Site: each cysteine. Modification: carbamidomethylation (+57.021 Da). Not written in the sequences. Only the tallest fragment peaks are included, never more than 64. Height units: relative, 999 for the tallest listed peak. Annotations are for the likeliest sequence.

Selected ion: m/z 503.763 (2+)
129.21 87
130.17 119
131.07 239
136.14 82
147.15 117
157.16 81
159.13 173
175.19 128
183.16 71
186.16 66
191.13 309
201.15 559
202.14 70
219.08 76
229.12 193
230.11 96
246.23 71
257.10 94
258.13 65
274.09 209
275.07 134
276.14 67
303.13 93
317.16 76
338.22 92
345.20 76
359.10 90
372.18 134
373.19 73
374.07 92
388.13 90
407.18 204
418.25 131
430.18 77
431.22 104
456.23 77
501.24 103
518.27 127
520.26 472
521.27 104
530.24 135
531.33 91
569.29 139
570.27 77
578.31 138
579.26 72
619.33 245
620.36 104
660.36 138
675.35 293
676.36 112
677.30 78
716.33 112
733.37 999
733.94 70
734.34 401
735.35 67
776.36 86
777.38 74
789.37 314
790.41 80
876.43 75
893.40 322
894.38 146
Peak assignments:
y1-H2O 157.16
y1 175.19
a2 246.23
b2 274.09
b3 388.13
y3 407.18
y4 520.26
y4 isotope 521.27
y5 619.33
y5 isotope 620.36
y6-NH3 716.33
y6 733.37
y7-NH3 876.43
y7 893.40
y7 isotope 894.38
Likeliest peptide: LCNVLTMR
Match probability: 0.99
Alternative assignments: none close
Mods: only the fixed ones; Calculated monoisotopic mass: 1005.5100 Da; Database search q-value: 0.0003; Protein's organism: Trichodesmium erythraeum

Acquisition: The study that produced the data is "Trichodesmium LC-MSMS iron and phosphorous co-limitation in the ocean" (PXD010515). This one is from Trichodesmium erythraeum IMS101. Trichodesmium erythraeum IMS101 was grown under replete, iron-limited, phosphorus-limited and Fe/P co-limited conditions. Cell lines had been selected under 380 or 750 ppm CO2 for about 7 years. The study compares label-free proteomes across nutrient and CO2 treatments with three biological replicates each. Recorded for this sample: strain: IMS101. Proteolysis: trypsin. Data were collected on Orbitrap Fusion. Expect fragment mass errors of up to 0.5 m/z.